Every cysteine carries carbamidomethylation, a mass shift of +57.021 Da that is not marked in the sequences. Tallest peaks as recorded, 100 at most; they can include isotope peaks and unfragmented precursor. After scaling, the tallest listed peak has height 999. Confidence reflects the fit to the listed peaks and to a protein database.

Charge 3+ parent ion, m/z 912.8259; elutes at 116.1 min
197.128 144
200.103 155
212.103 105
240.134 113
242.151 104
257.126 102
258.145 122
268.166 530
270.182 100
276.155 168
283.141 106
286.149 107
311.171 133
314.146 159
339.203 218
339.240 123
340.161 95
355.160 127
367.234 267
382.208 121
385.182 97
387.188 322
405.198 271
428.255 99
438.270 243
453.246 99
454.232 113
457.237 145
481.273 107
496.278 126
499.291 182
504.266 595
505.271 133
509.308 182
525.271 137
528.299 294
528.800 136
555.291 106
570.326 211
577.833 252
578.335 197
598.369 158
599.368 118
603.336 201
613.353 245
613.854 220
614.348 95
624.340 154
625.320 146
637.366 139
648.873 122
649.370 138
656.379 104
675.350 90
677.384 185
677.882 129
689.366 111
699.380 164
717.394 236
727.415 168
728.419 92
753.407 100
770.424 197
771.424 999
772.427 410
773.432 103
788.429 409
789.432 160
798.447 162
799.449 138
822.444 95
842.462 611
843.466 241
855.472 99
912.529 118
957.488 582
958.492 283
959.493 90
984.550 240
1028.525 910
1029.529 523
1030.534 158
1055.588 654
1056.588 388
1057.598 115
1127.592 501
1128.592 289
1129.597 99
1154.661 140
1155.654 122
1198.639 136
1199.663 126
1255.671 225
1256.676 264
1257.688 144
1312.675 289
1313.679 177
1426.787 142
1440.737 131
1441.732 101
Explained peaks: 276.155 y2, 405.198 y3, 504.266 y4, 603.336 y5, 771.424 y7, 842.462 y8, 957.488 y9, 1028.525 y10, 1127.592 y11, 1198.639 y12, 1312.675 y14, 1440.737 y16, 270.182 b3, 428.255 b5, 499.291 b6, 570.326 b7, 717.394 b8, 788.429 b9, 984.550 b11, 1055.588 b12, 1154.661 b13, 258.145 y2-H2O, 387.188 y3-H2O, 753.407 y7-H2O, 555.291 y11-H2O^2, 339.203 b4-H2O, 481.273 b6-H2O, 699.380 b8-H2O, 770.424 b9-H2O, 197.128 internal PV, 200.103 internal AAG, 240.134 internal APA, 242.151 internal AVA, 257.126 internal AGAG, 268.166 internal APV, 355.160 internal ADAP, 367.234 internal PVAV, 438.270 internal PVAVA, 496.278 internal PAVVE, 509.308 internal PVAVAA, 625.320 internal PAVVEE, 505.271 y4 isotope, 772.427 y7 isotope, 773.432 y7 2nd isotope, 789.432 b9 isotope, 843.466 y8 isotope, 958.492 y9 isotope, 959.493 y9 2nd isotope, 1029.529 y10 isotope, 1030.534 y10 2nd isotope, 1056.588 b12 isotope, 1057.598 b12 2nd isotope, 1128.592 y11 isotope, 1129.597 y11 2nd isotope, 1313.679 y14 isotope, 1441.732 y16 isotope
Call: LGVSAAAFAPVAVAAGAGGAVADAPAVVEEK
Certainty: almost certain
PTMs: none
Precursor error: +2.4 ppm
Matched intensity: 70%
Bond coverage: 21 of 30
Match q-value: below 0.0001
Source protein: 50S ribosomal protein L12, chloroplastic (LOC100779891, K7LNW5)
Observed mass: 2735.456 Da
Residues whose order the peaks leave open: L1-V3, S4-A5, P10-V11, G16-A17, P25-A26, E30-K31

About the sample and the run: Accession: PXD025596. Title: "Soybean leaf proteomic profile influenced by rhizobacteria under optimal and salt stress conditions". Biological source: Glycine max. Experimental condition: material: leaf; setting: growth chamber, vermiculite; time: 28 days after planting. Protein digestion was performed with trypsin. Note that the instrument was Q Exactive HF.